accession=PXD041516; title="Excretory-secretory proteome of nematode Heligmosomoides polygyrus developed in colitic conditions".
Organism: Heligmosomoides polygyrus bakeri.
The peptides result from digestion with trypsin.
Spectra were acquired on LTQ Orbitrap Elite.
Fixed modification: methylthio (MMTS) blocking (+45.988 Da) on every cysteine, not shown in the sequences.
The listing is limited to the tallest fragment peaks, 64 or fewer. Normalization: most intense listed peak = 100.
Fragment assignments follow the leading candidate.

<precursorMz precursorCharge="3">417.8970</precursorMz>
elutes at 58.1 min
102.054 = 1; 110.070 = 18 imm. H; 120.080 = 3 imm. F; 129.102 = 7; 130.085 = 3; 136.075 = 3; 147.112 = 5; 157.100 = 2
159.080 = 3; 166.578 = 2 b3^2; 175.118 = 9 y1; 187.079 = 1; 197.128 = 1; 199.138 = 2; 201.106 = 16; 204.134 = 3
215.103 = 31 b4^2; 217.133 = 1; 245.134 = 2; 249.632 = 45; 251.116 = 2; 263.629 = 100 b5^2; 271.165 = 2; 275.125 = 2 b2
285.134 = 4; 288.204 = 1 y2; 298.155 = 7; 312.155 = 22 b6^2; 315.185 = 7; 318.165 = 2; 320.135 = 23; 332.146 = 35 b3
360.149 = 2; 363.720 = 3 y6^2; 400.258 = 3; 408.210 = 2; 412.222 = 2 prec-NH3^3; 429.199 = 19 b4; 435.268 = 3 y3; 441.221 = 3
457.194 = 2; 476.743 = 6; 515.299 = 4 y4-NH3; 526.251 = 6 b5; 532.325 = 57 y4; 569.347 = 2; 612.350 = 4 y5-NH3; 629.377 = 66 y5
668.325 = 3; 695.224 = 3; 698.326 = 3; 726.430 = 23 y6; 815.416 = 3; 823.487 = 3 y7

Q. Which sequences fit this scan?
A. HHGPPPPPFLR
Probability correct: 99%
Alternatives: none found

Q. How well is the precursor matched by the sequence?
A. Error in ppm: +1.5 (calculated m/z 417.8964).